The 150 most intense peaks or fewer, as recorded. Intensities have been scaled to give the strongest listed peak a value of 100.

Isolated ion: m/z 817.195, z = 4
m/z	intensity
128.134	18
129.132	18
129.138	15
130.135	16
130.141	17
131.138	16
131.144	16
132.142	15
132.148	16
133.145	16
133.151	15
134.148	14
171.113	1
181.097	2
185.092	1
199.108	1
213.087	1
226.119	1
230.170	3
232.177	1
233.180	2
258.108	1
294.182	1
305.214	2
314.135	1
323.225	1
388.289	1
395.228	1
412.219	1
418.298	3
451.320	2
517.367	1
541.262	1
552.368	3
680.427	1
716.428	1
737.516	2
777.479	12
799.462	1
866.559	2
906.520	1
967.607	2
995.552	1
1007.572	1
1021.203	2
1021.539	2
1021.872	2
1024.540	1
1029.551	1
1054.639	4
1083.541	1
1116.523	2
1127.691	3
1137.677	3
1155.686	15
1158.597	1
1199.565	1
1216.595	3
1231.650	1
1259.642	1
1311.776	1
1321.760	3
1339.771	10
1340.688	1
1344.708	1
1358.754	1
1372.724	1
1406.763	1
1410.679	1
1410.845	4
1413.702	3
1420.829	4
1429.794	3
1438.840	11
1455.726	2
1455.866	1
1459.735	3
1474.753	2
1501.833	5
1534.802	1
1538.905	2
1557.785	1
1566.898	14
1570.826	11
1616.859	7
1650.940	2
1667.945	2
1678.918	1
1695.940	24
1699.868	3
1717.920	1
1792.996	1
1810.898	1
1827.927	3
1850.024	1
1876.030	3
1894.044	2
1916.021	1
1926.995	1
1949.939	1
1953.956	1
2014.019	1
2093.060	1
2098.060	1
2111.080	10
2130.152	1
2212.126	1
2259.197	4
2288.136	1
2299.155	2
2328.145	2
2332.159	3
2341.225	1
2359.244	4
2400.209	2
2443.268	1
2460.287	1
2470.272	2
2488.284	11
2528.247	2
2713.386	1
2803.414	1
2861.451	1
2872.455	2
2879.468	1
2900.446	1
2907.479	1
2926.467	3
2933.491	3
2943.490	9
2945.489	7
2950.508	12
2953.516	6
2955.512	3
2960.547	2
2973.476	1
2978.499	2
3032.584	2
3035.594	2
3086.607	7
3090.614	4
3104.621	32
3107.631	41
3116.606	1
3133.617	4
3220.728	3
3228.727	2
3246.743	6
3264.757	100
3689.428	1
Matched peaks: reporter at 128.134, reporter at 129.132, reporter at 129.138, reporter at 130.135, reporter at 130.141, reporter at 131.138, reporter at 131.144, reporter at 132.142, reporter at 132.148, reporter at 133.145, reporter at 133.151, reporter at 134.148, cleaved tag at 305.214, int PSVQ at 412.219, y1 at 451.320, int PSVQE at 541.262, y2 at 552.368, y3 at 680.427, b1 at 737.516, y4 at 777.479, b2 at 866.559, y5 at 906.520, b3 at 967.607, b13-NH3^2+ at 995.552, y6 at 1007.572, b4 at 1054.639, a5 at 1127.691, b5-H2O at 1137.677, b5 at 1155.686, y7 at 1158.597, y8 at 1259.642, a7 at 1311.776, b7-H2O at 1321.760, b7 at 1339.771, y9 at 1372.724, a8 at 1410.845, b8-H2O at 1420.829, b8 at 1438.840, a9 at 1538.905, b9 at 1566.898, y11 at 1570.826, a10 at 1667.945, b10-NH3 at 1678.918, b10 at 1695.940, y12 at 1699.868, b11 at 1792.996, y13-NH3 at 1810.898, y13 at 1827.927, b12-H2O at 1876.030, b12 at 1894.044, y14 at 1926.995, y15 at 2014.019, y16-H2O at 2093.060, y16 at 2111.080, y17 at 2212.126, b15 at 2259.197, y18 at 2299.155, y19 at 2400.209
Proposed peptides:
1. (tmtpro)-K(tmtpro)ETSTPSVQEPTLTETEPQTK(tmtpro) with a sodium ion in place of a proton (+21.982 Da); the site is not settled (90%)
From protein: Microtubule-associated protein 2 (Map2, P15146) | Species: Rattus norvegicus | Measured neutral mass: 3264.751 Da

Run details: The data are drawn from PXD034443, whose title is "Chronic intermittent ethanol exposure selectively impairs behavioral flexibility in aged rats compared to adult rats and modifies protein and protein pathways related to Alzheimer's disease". The biological material was derived from Rattus norvegicus. The digesting enzyme was trypsin. Instrument of acquisition: Q Exactive HF.